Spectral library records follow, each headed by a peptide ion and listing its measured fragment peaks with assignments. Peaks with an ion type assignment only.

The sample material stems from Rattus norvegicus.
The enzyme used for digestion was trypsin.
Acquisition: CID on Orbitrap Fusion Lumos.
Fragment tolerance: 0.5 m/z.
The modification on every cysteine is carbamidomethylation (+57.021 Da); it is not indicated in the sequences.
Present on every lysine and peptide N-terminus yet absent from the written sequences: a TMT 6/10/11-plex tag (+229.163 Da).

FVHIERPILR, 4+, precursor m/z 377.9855
448.89 <100> y(7) 2+
476.25 <37> b(2)
345.32 <29> y(8) 3+
392.28 <25> y(6) 2+
307.34 <17> b(3) 2+
517.35 <14> y(8) 2+
349.18 <7> a(1)
613.46 <7> b(3)
477.25 <6> b(2) iso1
327.69 <6> y(5) 2+
110.16 <5> H immonium
288.20 <4> y(2)
175.13 <4> y(1)
506.46 <2> b(6) 2+
Certainty: 0.99

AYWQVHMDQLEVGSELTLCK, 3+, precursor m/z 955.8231
865.59 <100> b(12) 2+
815.88 <75> b(11) 2+
1136.60 <52> y(8)
1058.63 <46> b(16) 2+
1002.25 <42> b(15) 2+
893.91 <34> b(13) 2+
750.39 <34> y(4)
863.51 <29> y(5)
536.28 <27> y(2)
1108.96 <23> b(17) 2+ or y(17) 2+
1245.86 <22> b(19) 2+
694.82 <22> b(9) 2+
1235.73 <21> y(9)
1165.85 <19> b(18) 2+
630.91 <19> b(8) 2+
928.54 <18> b(14)-H2O 2+
1137.59 <18> y(8) iso1
937.64 <17> b(14) 2+
Certainty: 0.99

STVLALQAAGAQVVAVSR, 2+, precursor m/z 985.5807
1340.73 <100> y(14)
1269.74 <99> y(13)
1028.61 <94> y(11)
1156.65 <90> y(12)
701.40 <83> b(5)
886.50 <78> y(9)
630.37 <77> y(6) or b(4)
942.61 <76> b(7)
814.53 <72> b(6)
957.55 <68> y(10)
1013.60 <58> b(8)
1453.84 <56> y(15)
1084.65 <54> b(9)
976.85 <41> p-H2O 2+
517.37 <37> b(3)
1141.79 <26> b(10)
418.22 <19> b(2)
829.52 <18> y(8)
1538.89 <18> b(14)
758.46 <17> y(7)
1212.76 <17> b(11)
1439.83 <16> b(13)
489.27 <14> a(3)
531.28 <12> y(5)
1552.88 <12> y(16)
432.28 <11> y(4)
683.41 <10> b(5)-H2O
1139.60 <10> y(12)-NH3
499.32 <10> b(3)-H2O
1654.08 <10> y(17)
1610.01 <10> b(15)
914.69 <9> a(7)
1157.57 <9> y(12) iso1
1341.66 <8> y(14) iso1
1709.08 <7> b(16)
1454.80 <6> y(15) iso1
943.49 <6> b(7) iso1
887.49 <6> y(9) iso1
1795.98 <6> b(17)
702.24 <6> b(5) iso1
786.56 <6> a(6)
390.33 <6> a(2)
Certainty: 0.99

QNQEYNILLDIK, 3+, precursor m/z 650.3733
616.87 <100> b(8) 2+
560.18 <83> b(7) 2+
787.51 <80> b(11) 2+
376.25 <69> y(1)
673.53 <59> b(9) 2+
730.99 <55> b(10) 2+
604.40 <45> y(3)
717.52 <30> y(4)
489.32 <28> y(2)
1119.56 <14> b(7)
830.50 <11> y(5)
377.26 <10> y(1) iso1
605.41 <7> y(3) iso1
1006.49 <7> b(6)
503.92 <6> b(6) 2+
415.75 <4> y(5) 2+
718.49 <4> y(4) iso1
490.25 <4> y(2) iso1
699.44 <4> y(4)-H2O
892.40 <3> b(5)
Certainty: 0.99

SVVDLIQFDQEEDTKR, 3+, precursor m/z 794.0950
876.02 <100> y(12) 2+
567.87 <92> y(7) 2+
630.34 <85> b(4)
1246.68 <53> b(9)
317.27 <50> b(1)
743.48 <36> b(5)
856.57 <35> b(6)
1103.66 <31> b(15) 2+
788.27 <29> p-H2O 3+
933.52 <29> y(13) 2+
982.88 <20> y(14) 2+
984.67 <20> b(7)
1747.89 <18> b(13)
1032.61 <16> y(15) 2+
416.28 <14> b(2)
698.79 <12> y(9) 2+
633.35 <12> y(3)
439.27 <9> y(5) 2+
1131.58 <9> b(8)
1247.52 <8> b(9) iso1
857.55 <8> b(6) iso1
Certainty: 0.99